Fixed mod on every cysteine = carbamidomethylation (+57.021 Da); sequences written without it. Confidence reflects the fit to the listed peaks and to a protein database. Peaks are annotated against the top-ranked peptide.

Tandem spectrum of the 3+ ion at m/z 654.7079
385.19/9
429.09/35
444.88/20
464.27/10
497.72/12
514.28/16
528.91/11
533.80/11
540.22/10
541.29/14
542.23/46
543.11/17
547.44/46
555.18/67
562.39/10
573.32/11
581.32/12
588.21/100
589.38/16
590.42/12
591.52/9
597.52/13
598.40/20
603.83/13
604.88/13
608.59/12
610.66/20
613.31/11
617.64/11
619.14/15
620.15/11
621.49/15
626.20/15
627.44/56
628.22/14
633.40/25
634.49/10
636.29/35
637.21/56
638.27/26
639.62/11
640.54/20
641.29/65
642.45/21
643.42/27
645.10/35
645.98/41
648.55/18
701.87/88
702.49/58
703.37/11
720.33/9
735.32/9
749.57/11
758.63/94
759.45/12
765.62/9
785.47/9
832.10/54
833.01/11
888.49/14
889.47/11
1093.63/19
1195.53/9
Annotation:
ion	m/z
y15 3+	588.21
y13 2+	758.63
y12 2+	701.87
y14 3+	555.18
b6-H2O	641.29
y5	627.44
y14 2+	832.10
b10 2+ or b5-H2O	542.23
y9 2+	547.44
b4-H2O	429.09
b6-H2O M+1	642.45
y9	1093.63
y4	514.28
y10 2+	603.83
y8 2+	497.72
Possible identities: {"EAVM[Oxidation]IVPIVDDHLILIR": "99%"}
Modified residues: oxidation on M4
Elemental formula: C89H152N22O25S
Calculated monoisotopic mass: 1961.1020 Da
Error: -0.1 ppm
Explained intensity: 47%
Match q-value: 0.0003
From protein: ADP compounds hydrolase NudE (nudE, P45799)

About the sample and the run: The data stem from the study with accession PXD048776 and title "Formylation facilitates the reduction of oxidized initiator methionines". Sample source (organism): Escherichia coli. Sample details: method: C18 nanoLC, Orbitrap Fusion Lumos, positive mode, DDA CID. Digestion of the proteins employed trypsin. Note that fragmentation was by CID. Fragments were measured at unit resolution, so match them within 0.5 m/z.